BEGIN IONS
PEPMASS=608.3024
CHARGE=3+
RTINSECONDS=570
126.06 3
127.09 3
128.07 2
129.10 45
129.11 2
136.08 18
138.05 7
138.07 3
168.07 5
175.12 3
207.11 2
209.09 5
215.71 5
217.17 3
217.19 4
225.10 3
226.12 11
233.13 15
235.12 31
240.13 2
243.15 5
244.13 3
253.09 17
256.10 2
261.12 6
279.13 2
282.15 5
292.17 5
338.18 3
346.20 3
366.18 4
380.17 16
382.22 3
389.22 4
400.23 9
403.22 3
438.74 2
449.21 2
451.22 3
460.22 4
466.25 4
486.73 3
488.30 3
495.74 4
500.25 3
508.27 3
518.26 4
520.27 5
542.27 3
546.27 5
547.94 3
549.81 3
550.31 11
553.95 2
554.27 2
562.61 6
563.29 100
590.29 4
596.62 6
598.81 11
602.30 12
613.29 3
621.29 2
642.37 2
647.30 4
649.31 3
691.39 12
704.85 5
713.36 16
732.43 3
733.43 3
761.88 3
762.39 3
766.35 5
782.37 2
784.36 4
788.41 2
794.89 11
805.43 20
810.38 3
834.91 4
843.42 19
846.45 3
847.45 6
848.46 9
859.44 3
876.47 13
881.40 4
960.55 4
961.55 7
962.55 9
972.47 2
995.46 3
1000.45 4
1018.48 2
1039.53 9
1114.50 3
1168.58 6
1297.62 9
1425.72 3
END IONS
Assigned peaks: 563.29: y4 | 235.12: b2 | 805.43: y6 | 843.42: y13 2+ | 136.08: imm Y | 713.36: y11 2+ | 380.17: b3-H2O | 233.13: internal PY-CO | 876.47: y7 | 602.30: prec-H2O 3+ | 691.39: y5 | 226.12: internal PQ | 794.89: y12 2+ | 1297.62: y10 | 1039.53: y8 | 562.61: y13 3+ | 1168.58: y9 | 261.12: internal PY | 282.15: y4 2+ | 546.27: y4-NH3 | 292.17: internal YK | 704.85: y11-NH3 2+ | 766.35: b6-H2O | 243.15: internal NK | 520.27: y8 2+ | 518.26: internal PYKE | 466.25: y3 | 389.22: internal PYK | 834.91: y13-NH3 2+ | 784.36: b6 | 1000.45: b8-H2O | 647.30: internal PYKEE | 1114.50: b9-H2O | 508.27: b4-H2O | 338.18: y2 | 382.22: internal PQR | 649.31: y10 2+ | 1425.72: y11 | 859.44: y7-NH3 | 346.20: y5 2+ | 403.22: y6 2+ | 788.41: y6-NH3 | 449.21: y3-NH3 | 1018.48: b8 | 129.11: imm R | 438.74: y7 2+
Proposed sequence: HPYKEEYANKPQRY
Probability: 99%
PTMs: none
Chemical formula: C83H119N23O24
Calculated monoisotopic mass: 1821.8798 Da
Precursor error: +3.0 ppm
Explained intensity: 62%
Bond coverage: 12 of 13
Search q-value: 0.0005
Neutral mass: 1821.885 Da

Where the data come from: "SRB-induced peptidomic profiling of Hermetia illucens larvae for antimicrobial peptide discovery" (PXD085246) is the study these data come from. The sample was obtained from Hermetia illucens. Recorded for this sample: material: whole larvae; time: fifth-instar larvae, 24 h after challenge; treatment: untreated control; extract: 8 M urea lysate, ultrafiltration filtrate (peptides). The workflow contained no protease digestion step. Mass spectrometer: Q Exactive HF-X. Fragmentation method: HCD.